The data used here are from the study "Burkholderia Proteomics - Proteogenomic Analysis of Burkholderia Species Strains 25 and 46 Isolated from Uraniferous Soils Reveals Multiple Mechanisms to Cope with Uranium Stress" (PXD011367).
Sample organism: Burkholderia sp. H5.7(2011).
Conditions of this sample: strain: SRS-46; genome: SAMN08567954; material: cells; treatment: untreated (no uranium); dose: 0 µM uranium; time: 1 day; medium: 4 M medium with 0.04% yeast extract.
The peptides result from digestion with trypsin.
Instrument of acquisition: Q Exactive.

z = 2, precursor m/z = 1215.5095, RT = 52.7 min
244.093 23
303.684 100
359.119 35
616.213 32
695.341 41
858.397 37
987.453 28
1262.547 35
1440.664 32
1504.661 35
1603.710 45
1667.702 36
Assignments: 695.34 -> y6 | 858.40 -> y7 +Y | 987.45 -> y8 +E | 1262.55 -> y10 +M[+15.9949]Q | 1504.66 -> y12 +EL | 1667.70 -> y13 +Y | 244.09 -> b2 +DQ | 359.12 -> b3 +D | 616.21 -> b6 +ADA | 1440.66 -> y12-64
Best match: DQDADAFYELM[+15.9949]QEYGSFQTR (0.90)
Calculated mass: 2429.0118 Da
Intensity explained: 70%
Bond coverage: 9 of 19
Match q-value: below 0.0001
Neutral mass: 2429.004 Da
Residues the ladder does not order: D1-Q2, A4-A6, E9-L10, M11-Q12, G15-R20